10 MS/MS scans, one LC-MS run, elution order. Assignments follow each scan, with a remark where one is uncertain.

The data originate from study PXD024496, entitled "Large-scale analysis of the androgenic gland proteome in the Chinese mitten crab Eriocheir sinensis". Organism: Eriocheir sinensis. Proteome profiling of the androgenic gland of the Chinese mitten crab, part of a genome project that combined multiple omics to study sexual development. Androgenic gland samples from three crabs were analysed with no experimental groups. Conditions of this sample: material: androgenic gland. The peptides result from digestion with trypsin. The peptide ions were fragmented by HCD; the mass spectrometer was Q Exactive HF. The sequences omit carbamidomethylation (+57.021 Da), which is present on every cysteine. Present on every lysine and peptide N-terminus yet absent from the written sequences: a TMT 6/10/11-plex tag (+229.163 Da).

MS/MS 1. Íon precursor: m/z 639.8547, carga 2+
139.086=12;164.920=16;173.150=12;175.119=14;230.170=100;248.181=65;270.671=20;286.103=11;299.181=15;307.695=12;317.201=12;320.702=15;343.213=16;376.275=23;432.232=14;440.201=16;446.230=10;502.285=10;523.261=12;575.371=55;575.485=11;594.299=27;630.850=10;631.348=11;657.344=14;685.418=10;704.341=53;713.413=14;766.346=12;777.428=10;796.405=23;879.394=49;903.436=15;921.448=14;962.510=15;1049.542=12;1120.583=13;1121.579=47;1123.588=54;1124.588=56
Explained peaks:
376.275 → y1
575.371 → y3
777.428 → y5
962.510 → y8
317.201 → b1
502.285 → b4
704.341 → b6
903.436 → b8
630.850 → p-H2O 2+
631.348 → p-NH3 2+
230.170 → whole tag
Top candidate: SGGASDAQK 95%
Elemental formula: C47[13C]8H93N13[15N]2O19; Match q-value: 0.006

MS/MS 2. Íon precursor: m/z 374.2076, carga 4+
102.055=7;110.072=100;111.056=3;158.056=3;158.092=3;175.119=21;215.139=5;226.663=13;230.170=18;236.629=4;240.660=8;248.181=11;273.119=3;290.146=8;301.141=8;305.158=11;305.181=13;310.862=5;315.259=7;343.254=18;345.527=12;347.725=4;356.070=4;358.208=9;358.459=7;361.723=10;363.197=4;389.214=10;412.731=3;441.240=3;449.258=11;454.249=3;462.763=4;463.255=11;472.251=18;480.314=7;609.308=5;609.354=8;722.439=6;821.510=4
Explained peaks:
175.119 → y1
290.146 → y2
389.214 → y3
343.254 → b1
480.314 → b2
240.660 → b2 2+
609.354 → b3
305.181 → b3 2+
722.439 → b4
361.723 → b4 2+
821.510 → b5
158.092 → y1-NH3
273.119 → y2-NH3
472.251 → y4-CH4SO
609.308 → y5-CH4SO
315.259 → a1
358.208 → p-CH4SO 4+
102.055 → Imm-E
110.072 → Imm-H
230.170 → whole tag
358.459 → p-CH4SO 4+ iso1
Top candidate: IHELVHM[+15.9949]VDR 75%

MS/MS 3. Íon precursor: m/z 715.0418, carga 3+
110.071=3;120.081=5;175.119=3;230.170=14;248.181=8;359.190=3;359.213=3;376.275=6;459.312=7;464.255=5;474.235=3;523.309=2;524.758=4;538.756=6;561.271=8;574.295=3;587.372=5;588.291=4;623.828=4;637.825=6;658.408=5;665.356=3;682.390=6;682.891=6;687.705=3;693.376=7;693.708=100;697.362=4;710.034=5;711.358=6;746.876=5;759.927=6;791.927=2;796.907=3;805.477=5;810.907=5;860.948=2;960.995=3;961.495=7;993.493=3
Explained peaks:
376.275 → y1
523.309 → y2
791.927 → y11 2+
359.213 → b1
561.271 → b3
359.190 → b4 2+
474.235 → b6 2+
538.756 → b7 2+
588.291 → b8 2+
637.825 → b9 2+
711.358 → b10 2+
746.876 → b11 2+
810.907 → b12 2+
459.312 → y2-CH4SO
587.372 → y3-CH4SO
658.408 → y4-CH4SO
805.477 → y5-CH4SO
759.927 → y11-CH4SO 2+
693.708 → p-CH4SO 3+
120.081 → Imm-F
230.170 → whole tag
Top candidate: ESN[+0.9840]RTEEVVFAQM[+15.9949]K 98%
Elemental formula: C86[13C]8H153N21[15N]2O31S; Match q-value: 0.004

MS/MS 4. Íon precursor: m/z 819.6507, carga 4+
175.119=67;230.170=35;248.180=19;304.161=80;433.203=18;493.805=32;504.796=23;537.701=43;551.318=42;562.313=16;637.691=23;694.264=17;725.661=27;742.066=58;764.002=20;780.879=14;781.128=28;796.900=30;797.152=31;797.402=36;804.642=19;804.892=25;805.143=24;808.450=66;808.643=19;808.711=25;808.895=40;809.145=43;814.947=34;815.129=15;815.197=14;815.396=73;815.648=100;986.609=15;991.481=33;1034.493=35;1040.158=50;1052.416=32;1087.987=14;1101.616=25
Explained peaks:
175.119 → y1
304.161 → y2
433.203 → y3
1052.416 → y8
1087.987 → y16 2+
725.661 → y16 3+
764.002 → y17 3+
986.609 → b5
493.805 → b5 2+
551.318 → b6 2+
637.691 → b11 3+
742.066 → b14 3+
991.481 → b20 3+
1034.493 → b21 3+
815.396 → p-NH3 4+
230.170 → whole tag
815.648 → p-NH3 4+ iso1
Top candidate: LNKGDDMAKVETPDAVCCEEER plus a sodium ion in place of a proton (+21.982 Da), site not determined 40%

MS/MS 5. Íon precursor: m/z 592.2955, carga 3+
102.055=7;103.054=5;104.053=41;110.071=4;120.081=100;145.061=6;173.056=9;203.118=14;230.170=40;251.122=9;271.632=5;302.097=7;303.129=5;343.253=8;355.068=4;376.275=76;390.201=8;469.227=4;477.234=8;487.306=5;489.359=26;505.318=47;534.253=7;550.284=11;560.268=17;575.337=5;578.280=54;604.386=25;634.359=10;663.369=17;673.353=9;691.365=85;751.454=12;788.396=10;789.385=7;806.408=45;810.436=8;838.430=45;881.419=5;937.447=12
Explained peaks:
376.275 → y1
505.318 → y2
634.359 → y3
806.408 → y5
937.447 → y6
469.227 → y6 2+
390.201 → b1
477.234 → b2
578.280 → b3
691.365 → b4
838.430 → b5
487.306 → y2-H2O
788.396 → y5-H2O
789.385 → y5-NH3
534.253 → y7-NH3 2+
560.268 → b3-H2O
673.353 → b4-H2O
550.284 → a3
663.369 → a4
810.436 → a5
145.061 → internal-N[+0.9840]G-CO
173.056 → internal-N[+0.9840]G
302.097 → internal-N[+0.9840]GE
102.055 → Imm-E
104.053 → Imm-M
120.081 → Imm-F
230.170 → whole tag
Top candidate: CSTIFMN[+0.9840]GEEK 90%
Elemental formula: C70[13C]8H125N15[15N]2O25S2

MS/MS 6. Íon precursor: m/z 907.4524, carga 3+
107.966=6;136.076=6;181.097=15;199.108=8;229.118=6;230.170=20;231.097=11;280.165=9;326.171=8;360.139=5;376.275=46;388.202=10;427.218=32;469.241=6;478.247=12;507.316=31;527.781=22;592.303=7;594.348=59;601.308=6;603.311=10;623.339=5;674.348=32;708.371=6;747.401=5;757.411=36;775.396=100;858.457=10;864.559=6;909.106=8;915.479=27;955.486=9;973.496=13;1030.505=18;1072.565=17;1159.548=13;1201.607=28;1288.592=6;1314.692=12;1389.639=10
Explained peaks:
376.275 → y1
507.316 → y2
594.348 → y3
757.411 → y4
858.457 → y5
915.479 → y6
1030.505 → y7
1159.548 → y8
1288.592 → y9
1389.639 → y10
603.311 → b4
674.348 → b5
775.396 → b6
747.401 → a6
229.118 → internal-VE
231.097 → internal-TE
360.139 → internal-TEE
136.076 → Imm-Y
230.170 → whole tag
Top candidate: MGNAATP[+15.9949]TVEITEEDGTYSMK at M+1 90%
Elemental formula: C109[13C]8H189N25[15N]2O42S2

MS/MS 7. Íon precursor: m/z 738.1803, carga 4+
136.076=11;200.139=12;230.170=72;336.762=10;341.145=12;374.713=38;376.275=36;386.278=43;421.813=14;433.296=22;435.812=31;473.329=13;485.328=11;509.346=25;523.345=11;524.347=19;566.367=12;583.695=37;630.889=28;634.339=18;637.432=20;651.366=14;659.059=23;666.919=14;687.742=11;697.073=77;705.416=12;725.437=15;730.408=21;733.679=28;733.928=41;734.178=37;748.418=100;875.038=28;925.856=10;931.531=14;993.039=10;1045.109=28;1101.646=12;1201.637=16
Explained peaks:
376.275 → y1
433.296 → y2
651.366 → y3
748.418 → y4
374.713 → y4 2+
1201.637 → y8
386.278 → b3 2+
435.812 → b4 2+
509.346 → b5 2+
566.367 → b6 2+
630.889 → b7 2+
875.038 → b9 2+
583.695 → b9 3+
659.059 → b11 3+
1045.109 → b12 2+
697.073 → b12 3+
1101.646 → b13 2+
634.339 → y3-NH3
730.408 → y4-H2O
733.679 → p-H2O 4+
733.928 → p-NH3 4+
341.145 → internal-PEN
230.170 → whole tag
734.178 → p-NH3 4+ iso1
Top candidate: KIAVFNEMKPENIPW[+31.9898]GK 90%
Elemental formula: C125[13C]16H225N27[15N]4O34S

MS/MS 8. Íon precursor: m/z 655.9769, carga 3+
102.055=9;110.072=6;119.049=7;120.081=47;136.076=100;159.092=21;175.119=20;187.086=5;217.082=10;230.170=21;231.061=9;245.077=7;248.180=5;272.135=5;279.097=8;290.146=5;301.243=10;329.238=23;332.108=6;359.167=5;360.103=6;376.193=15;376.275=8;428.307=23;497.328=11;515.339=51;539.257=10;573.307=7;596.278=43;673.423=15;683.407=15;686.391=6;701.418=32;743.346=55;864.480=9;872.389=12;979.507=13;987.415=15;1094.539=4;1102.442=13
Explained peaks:
175.119 → y1
376.193 → y3
539.257 → y4
596.278 → y5
743.346 → y6
872.389 → y7
987.415 → y8
1102.442 → y9
329.238 → b1
428.307 → b2
515.339 → b3
701.418 → b4
864.480 → b5
979.507 → b6
1094.539 → b7
272.135 → y2-NH3
359.167 → y3-NH3
497.328 → b3-H2O
683.407 → b4-H2O
301.243 → a1
673.423 → a4
217.082 → internal-N[+0.9840]E-CO
231.061 → internal-DN[+0.9840]
245.077 → internal-N[+0.9840]E
279.097 → internal-YD
360.103 → internal-DN[+0.9840]E
102.055 → Imm-E
120.081 → Imm-F
136.076 → Imm-Y
159.092 → Imm-W
230.170 → whole tag
Top candidate: VVSWYDN[+0.9840]EFGYSNR 99%
Elemental formula: C87[13C]4H125N20[15N]O28; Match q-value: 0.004

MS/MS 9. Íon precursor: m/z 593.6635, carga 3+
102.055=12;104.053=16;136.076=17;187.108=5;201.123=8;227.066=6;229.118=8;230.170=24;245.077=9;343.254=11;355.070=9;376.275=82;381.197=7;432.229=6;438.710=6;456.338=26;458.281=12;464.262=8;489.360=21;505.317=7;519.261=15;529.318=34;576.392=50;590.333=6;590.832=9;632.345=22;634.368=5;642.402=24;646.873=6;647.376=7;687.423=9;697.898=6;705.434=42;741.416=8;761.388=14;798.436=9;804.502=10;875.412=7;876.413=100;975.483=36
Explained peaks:
464.262 → y4
634.368 → y6
343.254 → b1
456.338 → b2
136.076 → Imm-Y
230.170 → whole tag
Top candidate: ILPPTYDDGLAAFR at M+1 55%

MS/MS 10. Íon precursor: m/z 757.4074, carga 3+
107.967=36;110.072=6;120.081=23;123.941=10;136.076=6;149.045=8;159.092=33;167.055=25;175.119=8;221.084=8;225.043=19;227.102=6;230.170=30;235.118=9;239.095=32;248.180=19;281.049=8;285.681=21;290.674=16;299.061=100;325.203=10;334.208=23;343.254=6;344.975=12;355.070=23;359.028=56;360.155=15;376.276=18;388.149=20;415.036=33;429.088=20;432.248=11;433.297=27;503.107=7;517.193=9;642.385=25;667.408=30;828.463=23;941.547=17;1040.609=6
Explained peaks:
376.276 → y1
433.297 → y2
285.681 → y3 2+
667.408 → y4
334.208 → y4 2+
432.248 → b2
642.385 → b4
828.463 → b5
941.547 → b6
1040.609 → b7
110.072 → Imm-H
120.081 → Imm-F
159.092 → Imm-W
230.170 → whole tag
Top candidate: MAPLWLVFEN[+0.9840]GDPHGK 70% / MAPLWLVFENGDPHGK at M+1 15%
The 1 Da shift has two readings: isotope or deamidation.